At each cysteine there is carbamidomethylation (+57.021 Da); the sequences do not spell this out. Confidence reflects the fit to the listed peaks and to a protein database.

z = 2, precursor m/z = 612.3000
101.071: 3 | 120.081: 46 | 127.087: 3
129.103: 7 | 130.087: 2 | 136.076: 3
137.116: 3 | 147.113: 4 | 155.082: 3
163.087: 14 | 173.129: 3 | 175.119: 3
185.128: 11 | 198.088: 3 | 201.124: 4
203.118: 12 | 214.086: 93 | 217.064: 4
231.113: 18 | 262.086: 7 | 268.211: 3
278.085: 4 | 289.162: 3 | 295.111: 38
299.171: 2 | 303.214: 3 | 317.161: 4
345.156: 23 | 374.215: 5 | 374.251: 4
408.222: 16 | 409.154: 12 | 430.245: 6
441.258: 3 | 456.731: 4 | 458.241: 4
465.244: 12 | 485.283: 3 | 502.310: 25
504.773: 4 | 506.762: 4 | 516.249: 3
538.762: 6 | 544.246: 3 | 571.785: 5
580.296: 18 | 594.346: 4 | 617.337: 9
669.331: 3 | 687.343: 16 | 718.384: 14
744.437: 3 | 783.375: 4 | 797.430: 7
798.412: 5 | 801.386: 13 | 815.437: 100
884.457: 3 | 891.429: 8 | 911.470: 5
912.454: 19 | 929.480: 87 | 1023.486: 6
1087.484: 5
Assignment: FM(ox)NPTDQARK
Estimated confidence: 90%
PTMs: oxidation on M2
Backbone bonds with an ion: 9 of 9
Protein's organism: Homo sapiens
Order not shown by the fragments: none
Peak assignments:
m/z 101.071: imm. Q
m/z 120.081: imm. F
m/z 129.103: y1-H2O
m/z 130.087: y1-NH3
m/z 147.113: y1
m/z 231.113: b2-CH4SO
m/z 262.086: int(M(ox)N)
m/z 295.111: b2
m/z 303.214: y2
m/z 345.156: b3-CH4SO
m/z 374.251: y3
m/z 408.222: y7^2
m/z 409.154: b3
m/z 456.731: y8-NH3^2
m/z 465.244: y8^2
m/z 485.283: y4-NH3
m/z 502.310: y4
m/z 506.762: y9-CH4SO^2
m/z 538.762: y9^2
m/z 580.296: parent-CH4SO^2
m/z 617.337: y5
m/z 669.331: int(PTDQAR)
m/z 718.384: y6
m/z 797.430: y7-H2O
m/z 798.412: y7-NH3
m/z 815.437: y7
m/z 911.470: y8-H2O
m/z 912.454: y8-NH3
m/z 929.480: y8

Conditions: This one is from Homo sapiens. Sample details: strain: HEK293; material: cells; extract: total proteome; method: SILAC labelling; fraction: 11. The proteins were cleaved with trypsin. The fragmentation method was HCD.